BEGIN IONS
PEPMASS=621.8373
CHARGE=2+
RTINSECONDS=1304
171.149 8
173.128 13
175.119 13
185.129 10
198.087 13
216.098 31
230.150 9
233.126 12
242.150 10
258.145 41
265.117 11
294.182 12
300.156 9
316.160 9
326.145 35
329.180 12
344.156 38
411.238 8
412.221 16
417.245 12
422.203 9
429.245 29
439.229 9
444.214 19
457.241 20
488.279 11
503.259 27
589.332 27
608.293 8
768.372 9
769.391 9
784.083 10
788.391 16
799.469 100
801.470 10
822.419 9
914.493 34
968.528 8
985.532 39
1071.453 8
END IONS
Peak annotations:
y4 417.245
y5 488.279
y6 589.332
y8 799.469
y9 914.493
y10 985.532
b3 258.145
b4 329.180
b5 444.214
a3 230.150
int IA 185.129
int GIA 242.150
int IAD 300.156
int TAGN 344.156
Peptide matches:
#1 SGIADPITAGNVK, 0.99
Mods: none
Intensity explained: 50%
Bond coverage: 6 of 12
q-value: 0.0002
Order not shown by the fragments: S1-I3, P6-I7, G10-K13

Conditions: Taxonomy: Nicotiana benthamiana. Sample conditions: material: leaf; treatment: biotin labelling; extract: streptavidin enrichment of biotinylated proteins. Digested with trypsin. Note that the data were acquired on Q Exactive with HCD fragmentation.